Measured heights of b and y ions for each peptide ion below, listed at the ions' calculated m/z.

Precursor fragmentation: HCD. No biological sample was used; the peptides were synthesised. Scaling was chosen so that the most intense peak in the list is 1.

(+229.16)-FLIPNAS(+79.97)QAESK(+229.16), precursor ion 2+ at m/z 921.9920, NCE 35
376.276(0.23) = y1,
377.239(0.45) = b1,
463.308(0.19) = y2,
490.323(1.00) = b2,
592.350(0.11) = y3,
603.407(0.85) = b3,
663.387(0.10) = y4,
791.446(0.07) = y5,
814.502(0.03) = b5,
885.540(0.03) = b6,
1240.577(0.06) = y9

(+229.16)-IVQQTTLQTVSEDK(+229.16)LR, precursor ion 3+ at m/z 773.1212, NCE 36
175.119(0.50) = y1,
288.203(0.08) = y2,
323.234(0.92) = y3++,
343.254(1.00) = b1,
380.748(0.25) = y4++,
442.323(0.67) = b2,
488.785(0.08) = y6++,
570.381(0.67) = b3,
588.843(0.17) = y8++,
645.461(0.42) = y3,
652.872(0.17) = y9++,
698.440(0.50) = b4,
709.414(0.17) = y10++,
759.938(0.08) = y11++,
760.488(0.17) = y4,
799.488(0.33) = b5,
810.462(0.17) = y12++,
874.491(0.17) = y13++,
889.530(0.17) = y5,
900.535(0.58) = b6,
938.521(0.25) = y14++,
976.562(0.67) = y6,
988.055(0.42) = y15++,
1013.619(0.33) = b7,
1015.580(0.17) = b14++,
1072.122(0.33) = b15++,
1075.631(0.33) = y7,
1141.678(0.17) = b8,
1176.679(0.58) = y8,
1304.737(0.42) = y9,
1417.821(0.17) = y10,
1518.869(0.17) = y11,
1619.917(0.08) = y12,
1672.896(0.08) = b13

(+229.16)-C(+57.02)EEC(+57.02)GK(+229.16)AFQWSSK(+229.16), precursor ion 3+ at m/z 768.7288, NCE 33
376.276(0.27) = y1,
390.201(0.27) = b1,
463.308(0.39) = y2,
519.243(0.24) = b2,
550.340(0.70) = y3,
611.802(0.46) = b6++,
647.320(0.61) = b7++,
648.286(0.25) = b3,
720.424(0.07) = y8++,
720.854(0.62) = b8++,
736.419(0.83) = y4,
748.935(0.24) = y9++,
784.884(1.00) = b9++,
808.317(0.08) = b4,
828.950(0.28) = y10++,
864.478(0.31) = y5,
865.338(0.04) = b5,
877.923(0.29) = b10++,
893.472(0.23) = y11++,
921.439(0.16) = b11++,
957.993(0.25) = y12++,
964.955(0.09) = b12++,
1011.546(0.21) = y6,
1082.583(0.16) = y7,
1222.596(0.04) = b6

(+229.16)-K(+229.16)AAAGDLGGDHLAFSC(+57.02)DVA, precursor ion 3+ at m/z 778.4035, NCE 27
189.123(0.11) = y2,
365.255(0.05) = b3++,
400.773(0.05) = b4++,
464.181(0.11) = y4,
486.798(0.47) = b6++,
543.340(0.11) = b7++,
551.213(0.05) = y5,
571.850(0.11) = b8++,
600.361(0.05) = b9++,
657.875(0.68) = b10++,
698.281(0.05) = y6,
726.404(1.00) = b11++,
782.946(0.68) = b12++,
818.465(0.84) = b13++,
891.999(0.32) = b14++,
935.515(0.11) = b15++,
1073.044(0.42) = b17++

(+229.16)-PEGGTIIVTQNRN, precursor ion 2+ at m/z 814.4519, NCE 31
289.162(0.36) = y2,
456.266(0.82) = b2,
513.287(0.14) = b3,
531.263(0.07) = y4,
570.308(0.11) = b4,
632.311(0.25) = y5,
671.356(0.21) = b5,
731.379(0.21) = y6,
748.425(1.00) = b12++,
784.440(0.64) = b6,
844.464(0.25) = y7,
897.524(0.61) = b7,
957.548(0.11) = y8,
996.593(0.54) = b8,
1097.640(0.21) = b9,
1115.617(0.11) = y10,
1172.638(0.32) = y11,
1225.699(0.07) = b10

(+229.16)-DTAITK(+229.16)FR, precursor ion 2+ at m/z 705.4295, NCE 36
175.119(0.88) = y1,
322.187(0.10) = y2,
345.197(0.60) = b1,
446.245(0.18) = b2,
517.282(0.26) = b3,
533.335(1.00) = y7++,
544.839(0.16) = b6++,
618.374(0.28) = b7++,
630.366(0.24) = b4,
731.414(0.13) = b5,
780.493(0.18) = y4,
893.577(0.16) = y5,
964.614(0.23) = y6,
1065.662(0.66) = y7

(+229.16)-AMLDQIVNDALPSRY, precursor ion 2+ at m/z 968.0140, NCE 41
182.081(0.01) = y1,
301.207(1.00) = b1,
338.182(0.07) = y2,
425.214(0.04) = y3,
432.248(0.77) = b2,
522.267(0.35) = y4,
545.332(0.27) = b3,
635.351(0.11) = y5,
660.359(0.93) = b4,
706.388(0.99) = y6,
788.417(0.69) = b5,
821.415(0.06) = y7,
901.501(0.28) = b6,
935.458(0.05) = y8,
1000.570(0.10) = b7,
1034.526(0.08) = y9,
1114.613(0.03) = b8,
1147.611(0.04) = y10,
1229.640(0.11) = b9,
1275.669(0.15) = y11,
1300.677(0.03) = b10,
1390.696(0.03) = y12,
1503.780(0.02) = y13,
1634.821(0.01) = y14

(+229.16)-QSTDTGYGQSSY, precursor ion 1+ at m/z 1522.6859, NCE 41
182.081(0.03) = y1,
269.113(0.02) = y2,
358.229(0.70) = b1,
445.261(0.31) = b2,
546.308(0.11) = b3,
661.335(1.00) = b4,
762.383(0.16) = b5,
819.405(0.20) = b6,
982.468(0.06) = b7,
1039.489(0.04) = b8

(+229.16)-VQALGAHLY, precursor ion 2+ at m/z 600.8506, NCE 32
182.081(0.01) = y1,
295.165(0.04) = y2,
329.239(0.02) = b1,
432.224(0.06) = y3,
453.772(0.80) = b7++,
457.297(0.03) = b2,
510.314(0.16) = b8++,
528.334(0.07) = b3,
560.283(0.01) = y5,
641.418(0.08) = b4,
698.440(0.26) = b5,
769.477(1.00) = b6,
906.536(0.08) = b7

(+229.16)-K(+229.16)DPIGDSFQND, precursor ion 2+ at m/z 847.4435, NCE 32
134.045(0.02) = y1,
248.088(0.08) = y2,
376.146(0.06) = y3,
485.310(0.07) = b5++,
523.215(0.01) = y4,
542.824(1.00) = b6++,
586.340(0.35) = b7++,
587.428(0.15) = b1,
659.874(0.25) = b8++,
702.455(0.75) = b2,
723.903(0.41) = b9++,
780.925(0.14) = b10++,
782.295(0.01) = y7,
799.508(0.02) = b3,
912.592(0.09) = b4,
969.613(0.03) = b5,
992.432(0.09) = y9,
1084.640(0.11) = b6,
1171.672(0.05) = b7,
1318.741(0.04) = b8,
1446.799(0.01) = b9

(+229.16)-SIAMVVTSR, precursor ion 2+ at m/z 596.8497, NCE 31
175.119(1.00) = y1,
317.202(0.24) = b1,
430.286(0.10) = b2,
462.267(0.09) = y4,
501.323(0.27) = b3,
561.336(0.10) = y5,
632.364(0.59) = b4,
692.376(0.14) = y6,
731.432(0.82) = b5,
763.413(0.32) = y7,
830.501(0.54) = b6,
876.497(0.34) = y8,
931.548(0.20) = b7

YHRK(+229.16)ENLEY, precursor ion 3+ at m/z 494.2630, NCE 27
182.081(0.25) = y1,
301.130(0.02) = b2,
407.748(0.02) = b4++,
472.269(0.05) = b5++,
529.291(0.28) = b6++,
585.833(0.41) = b7++,
590.830(0.07) = y7++,
650.354(1.00) = b8++,
659.359(0.09) = y8++

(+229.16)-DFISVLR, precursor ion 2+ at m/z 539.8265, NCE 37
175.119(1.00) = y1,
288.203(0.07) = y2,
345.197(0.31) = b1,
387.271(0.04) = y3,
474.303(0.11) = y4,
492.266(0.27) = b2,
587.388(0.08) = y5,
605.350(0.30) = b3,
692.382(0.86) = b4,
734.456(0.57) = y6,
791.450(0.52) = b5,
904.534(0.21) = b6

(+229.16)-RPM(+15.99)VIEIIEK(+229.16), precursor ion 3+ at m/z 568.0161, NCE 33
193.639(0.02) = b1++,
309.705(0.10) = y3++,
315.683(0.03) = b3++,
365.218(0.08) = b4++,
366.247(0.01) = y4++,
376.276(0.50) = y1,
386.271(0.05) = b1,
421.760(0.13) = b5++,
486.281(0.62) = b6++,
505.318(1.00) = y2,
542.823(0.41) = b7++,
599.365(0.16) = b8++,
618.402(0.77) = y3,
663.886(0.08) = b9++,
729.428(0.02) = b4,
731.486(0.32) = y4,
842.512(0.05) = b5,
860.529(0.20) = y5,
971.555(0.09) = b6,
973.613(0.06) = y6,
1072.682(0.02) = y7,
1084.639(0.06) = b7,
1197.723(0.01) = b8,
1326.765(0.02) = b9